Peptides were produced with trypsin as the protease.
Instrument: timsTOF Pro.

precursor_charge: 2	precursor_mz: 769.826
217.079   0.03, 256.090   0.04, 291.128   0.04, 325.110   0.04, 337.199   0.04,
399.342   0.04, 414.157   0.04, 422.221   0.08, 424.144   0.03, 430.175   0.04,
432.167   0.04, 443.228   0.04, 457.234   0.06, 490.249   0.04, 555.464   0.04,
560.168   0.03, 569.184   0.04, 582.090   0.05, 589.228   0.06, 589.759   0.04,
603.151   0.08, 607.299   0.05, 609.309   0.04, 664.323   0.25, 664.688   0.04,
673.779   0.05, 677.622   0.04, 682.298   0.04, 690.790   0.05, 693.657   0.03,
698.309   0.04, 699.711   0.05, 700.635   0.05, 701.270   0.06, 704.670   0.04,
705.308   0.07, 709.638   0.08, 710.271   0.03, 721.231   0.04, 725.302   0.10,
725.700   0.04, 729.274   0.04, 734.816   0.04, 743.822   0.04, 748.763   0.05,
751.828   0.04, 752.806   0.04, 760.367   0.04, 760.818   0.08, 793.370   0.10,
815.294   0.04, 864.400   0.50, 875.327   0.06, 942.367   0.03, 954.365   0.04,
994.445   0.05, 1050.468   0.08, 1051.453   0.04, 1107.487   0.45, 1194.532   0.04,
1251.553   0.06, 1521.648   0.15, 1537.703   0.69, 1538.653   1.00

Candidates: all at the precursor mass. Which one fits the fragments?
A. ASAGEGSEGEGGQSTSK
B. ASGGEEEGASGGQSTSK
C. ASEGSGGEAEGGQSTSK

(C)
Looking at matched b and y ions, we get 6 for A, 5 for B and 12 for C.

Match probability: 0.99
Peak identities: 1538.653 precursor | 864.400 y9 | 1107.487 y12 | 664.323 y7 | 793.370 y8 | 725.302 y16-H2O++ | 1050.468 y11 | 422.221 y4 | 760.818 precursor-H2O++ | 875.327 b10 | 1251.553 y14 | 607.299 y6 | 690.790 y15++ | 432.167 b5 | 414.157 b5-H2O | 1194.532 y13 | 682.298 y15-NH3++